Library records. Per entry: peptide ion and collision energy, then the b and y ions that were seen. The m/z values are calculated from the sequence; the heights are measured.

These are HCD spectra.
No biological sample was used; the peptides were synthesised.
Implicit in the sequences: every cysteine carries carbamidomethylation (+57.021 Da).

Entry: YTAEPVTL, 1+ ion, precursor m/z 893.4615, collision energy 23
233.150	5.2 y2
265.118	1.9 b2
332.218	0.5 y3
336.155	1.3 b3
429.271	100.0 y4
465.198	15.0 b4
558.313	6.3 y5
562.251	4.7 b5
629.350	4.4 y6
661.319	26.3 b6
730.398	0.7 y7
762.367	18.9 b7

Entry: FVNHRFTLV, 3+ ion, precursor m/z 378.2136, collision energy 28
118.086	92.7 y1
231.170	5.4 y2
247.144	31.9 b2
327.677	36.5 b5++
361.187	8.2 b3
401.211	52.0 b6++
451.735	100.0 b7++
493.283	5.5 y8++
508.277	15.9 b8++
654.347	14.4 b5
772.446	3.5 y6
801.415	5.5 b6
902.463	33.2 b7

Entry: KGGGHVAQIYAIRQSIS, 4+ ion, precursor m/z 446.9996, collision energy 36
106.050	67.3 y1
110.071	10.2 Imm-H
186.124	0.8 b2
219.116	6.8 b5++
219.134	1.5 y2
245.801	0.3 b8+++
268.651	15.1 b6++
300.167	1.6 b4
304.169	22.2 b7++
368.198	100.0 b8++
399.224	0.3 b12+++
424.741	35.8 b9++
434.225	0.3 y4
437.226	27.3 b5
451.258	4.5 b13+++
493.944	7.3 b14+++
506.272	7.1 b10++
522.955	5.2 b15+++
536.294	9.8 b6
541.791	3.9 b11++
590.326	5.3 y5
607.331	17.3 b7
676.383	5.5 b13++
703.410	3.2 y6
735.390	20.4 b8
740.413	5.1 b14++
774.447	5.3 y7
783.929	9.9 b15++
848.474	6.0 b9
937.510	0.4 y8
1011.537	0.6 b10
1082.574	0.5 b11

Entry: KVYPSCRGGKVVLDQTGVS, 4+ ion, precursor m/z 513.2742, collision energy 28
106.050	100.0 y1
205.118	6.8 y2
228.171	3.7 b2
391.234	4.5 b3
444.580	1.9 b12+++
482.275	2.7 b13+++
520.617	6.7 b14+++
563.303	8.3 b15+++
567.298	5.7 b10++
596.986	7.4 b16+++
615.993	53.7 b17+++
616.832	3.1 b11++
649.016	11.4 b18+++
666.366	6.0 b12++
719.357	3.1 y7
722.908	5.5 b13++
780.422	5.1 b14++
844.451	2.8 b15++
894.975	2.3 b16++
923.486	22.8 b17++

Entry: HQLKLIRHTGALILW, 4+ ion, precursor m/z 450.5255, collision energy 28
205.097	43.3 y1
266.125	4.9 b2
318.181	8.7 y2
379.209	1.4 b3
395.572	1.2 b10+++
419.251	9.5 b11+++
456.946	16.5 b12+++
494.640	6.3 b13+++
532.335	1.2 b14+++
628.373	36.3 b11++
684.915	100.0 b12++
733.472	1.4 b6
741.457	49.3 b13++

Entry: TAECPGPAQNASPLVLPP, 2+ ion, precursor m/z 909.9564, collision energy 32
116.071	7.0 y1
213.123	100.0 y2
302.135	2.9 b3
326.207	2.9 y3
462.165	2.7 b4
1097.468	2.2 b11
1184.500	6.6 b12
1394.637	2.3 b14
1493.705	2.0 b15
1606.789	2.8 b16